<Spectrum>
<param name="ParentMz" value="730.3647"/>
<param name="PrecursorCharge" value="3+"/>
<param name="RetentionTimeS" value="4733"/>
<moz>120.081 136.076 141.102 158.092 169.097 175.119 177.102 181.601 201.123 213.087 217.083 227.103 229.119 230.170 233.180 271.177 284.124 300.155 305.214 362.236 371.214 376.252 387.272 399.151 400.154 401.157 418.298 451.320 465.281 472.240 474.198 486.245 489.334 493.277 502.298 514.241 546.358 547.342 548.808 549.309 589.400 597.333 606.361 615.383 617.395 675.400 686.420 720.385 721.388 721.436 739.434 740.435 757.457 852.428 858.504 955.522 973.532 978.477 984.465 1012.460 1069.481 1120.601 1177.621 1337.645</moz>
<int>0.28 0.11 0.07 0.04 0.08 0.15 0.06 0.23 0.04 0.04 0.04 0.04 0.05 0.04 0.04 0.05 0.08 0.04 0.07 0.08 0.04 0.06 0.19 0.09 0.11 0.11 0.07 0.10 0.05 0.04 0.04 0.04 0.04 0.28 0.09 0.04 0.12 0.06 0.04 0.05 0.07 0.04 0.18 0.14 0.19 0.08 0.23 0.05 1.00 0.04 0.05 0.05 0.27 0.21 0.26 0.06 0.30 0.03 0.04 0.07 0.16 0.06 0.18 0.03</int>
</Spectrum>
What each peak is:
175.119: y1
387.272: y3
502.298: y4
615.383: y5
686.420: y6
757.457: y7
858.504: y8
973.532: y9
1120.601: y10
1177.621: y11
1337.645: y12
362.236: b1
493.277: b2
606.361: b3
721.388: b4
852.428: b5
1012.460: b6
1069.481: b7
158.092: y1-NH3
271.177: y2-NH3
740.435: y7-NH3
955.522: y9-H2O
465.281: a2
984.465: a6
201.123: int(LD-CO)
217.083: int(DT)
229.119: int(LD)
300.155: int(ALD)
120.081: imm. F
305.214: whole tag
Peptide call: [TMTpro]-GMLDMC[Carbamidomethyl]GFDTAALDVIR
Estimated confidence: 99%
Competing matches: -
Calculated monoisotopic mass: 2188.0651 Da; Error: +3.3 ppm; Bond coverage: 15 of 16; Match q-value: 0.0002; From protein: RNA-binding protein Ro60 (RO60, O08848); Taxon: Mus musculus; Measured neutral mass: 2188.072 Da; Stretches of unproven order: V15-I16

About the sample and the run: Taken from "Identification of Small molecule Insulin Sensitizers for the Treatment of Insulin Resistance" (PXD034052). Organism of origin: Mus musculus. Sample conditions: multiplex: pooled TMTpro-16plex channels of mixed experimental conditions. Protein cleavage by trypsin. These are HCD spectra acquired on Orbitrap Eclipse.